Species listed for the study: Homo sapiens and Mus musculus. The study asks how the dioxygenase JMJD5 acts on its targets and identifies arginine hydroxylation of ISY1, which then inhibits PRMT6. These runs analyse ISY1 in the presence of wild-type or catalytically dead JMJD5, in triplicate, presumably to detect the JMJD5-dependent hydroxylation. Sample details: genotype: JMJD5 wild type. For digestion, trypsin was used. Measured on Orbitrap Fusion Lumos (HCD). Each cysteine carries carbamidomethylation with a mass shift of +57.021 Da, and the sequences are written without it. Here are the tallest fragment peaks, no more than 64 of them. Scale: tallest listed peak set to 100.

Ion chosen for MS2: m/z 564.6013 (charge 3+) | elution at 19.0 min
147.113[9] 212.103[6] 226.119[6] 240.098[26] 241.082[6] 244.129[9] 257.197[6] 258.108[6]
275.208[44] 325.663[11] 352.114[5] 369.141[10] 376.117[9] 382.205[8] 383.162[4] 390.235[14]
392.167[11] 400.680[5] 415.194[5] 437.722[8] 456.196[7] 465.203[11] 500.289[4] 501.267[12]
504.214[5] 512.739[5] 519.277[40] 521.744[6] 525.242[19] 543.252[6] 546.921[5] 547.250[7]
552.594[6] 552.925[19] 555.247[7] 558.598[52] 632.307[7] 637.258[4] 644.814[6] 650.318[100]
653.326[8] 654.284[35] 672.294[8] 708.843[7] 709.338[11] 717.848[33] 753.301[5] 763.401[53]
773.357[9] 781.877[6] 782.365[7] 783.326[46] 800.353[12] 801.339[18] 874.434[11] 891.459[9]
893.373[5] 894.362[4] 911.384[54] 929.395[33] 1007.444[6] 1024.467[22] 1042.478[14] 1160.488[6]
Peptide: EQEREEQLMEDKK (prob. 99%)
Mods: none
Precursor error: -0.7 ppm
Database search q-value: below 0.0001
Precursor neutral mass: 1690.782 Da
Order not shown by the fragments: none
Marked peaks: 147.113 y1 | 240.098 b2-H2O | 241.082 b2-NH3 | 244.129 internal-DK | 257.197 y2-H2O | 258.108 b2 | 275.208 y2 | 325.663 y5²⁺ | 369.141 b3-H2O | 376.117 internal-MED | 382.205 y6²⁺ | 390.235 y3 | 392.167 b6-H2O²⁺ | 415.194 internal-ERE | 437.722 y7-NH3²⁺ | 456.196 b7-H2O²⁺ | 465.203 b7²⁺ | 501.267 y4-H2O | 504.214 internal-MEDK | 512.739 b8-H2O²⁺ | 519.277 y4 | 521.744 b8²⁺ | 525.242 b4-H2O | 543.252 b4 | 558.598 precursor-H2O³⁺ | 632.307 y5-H2O | 644.814 y10-NH3²⁺ | 650.318 y5 | 653.326 y10²⁺ | 654.284 b5-H2O | 672.294 b5 | 708.843 y11-H2O²⁺ | 709.338 y11-NH3²⁺ | 717.848 y11²⁺ | 763.401 y6 | 781.877 y12²⁺ | 783.326 b6-H2O | 801.339 b6 | 874.434 y7-NH3 | 891.459 y7 | 911.384 b7-H2O | 929.395 b7 | 1024.467 b8-H2O | 1042.478 b8